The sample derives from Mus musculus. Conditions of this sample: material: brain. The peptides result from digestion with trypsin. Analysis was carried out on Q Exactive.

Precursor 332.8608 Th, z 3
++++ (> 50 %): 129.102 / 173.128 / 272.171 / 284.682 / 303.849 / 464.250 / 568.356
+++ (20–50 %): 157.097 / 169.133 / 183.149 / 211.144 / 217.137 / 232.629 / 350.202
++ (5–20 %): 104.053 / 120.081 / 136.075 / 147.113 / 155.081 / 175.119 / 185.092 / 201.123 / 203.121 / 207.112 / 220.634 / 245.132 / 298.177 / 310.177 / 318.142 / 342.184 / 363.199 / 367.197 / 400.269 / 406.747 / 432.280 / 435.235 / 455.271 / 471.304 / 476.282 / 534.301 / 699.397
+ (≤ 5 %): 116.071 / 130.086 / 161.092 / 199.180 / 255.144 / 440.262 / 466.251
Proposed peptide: SPLMPAKPR
Assignment confidence: 99%
Molecular formula: C44H77N13O11S
Error: +2.0 ppm
Share of listed intensity explained: 50%
Backbone bonds with an ion: 8 of 8
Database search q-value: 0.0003
Source protein: Myelin-associated oligodendrocyte basic protein (Mobp, Q9D2P8)
Species: Mus musculus
Precursor neutral mass: 995.561 Da
Order not shown by the fragments: none
Peak identities:
ion	m/z
y8+++	303.85
y5++	284.68
y5+	568.36
y2+	272.17
a2+	157.10
y6++	350.20
y1+	175.12
imm. M	104.05
internal PLM	342.18
y4+	471.30
y6+	699.40
b2+	185.09
y3+	400.27
y8++	455.27
b3+	298.18
y7++	406.75
y2-NH3+	255.14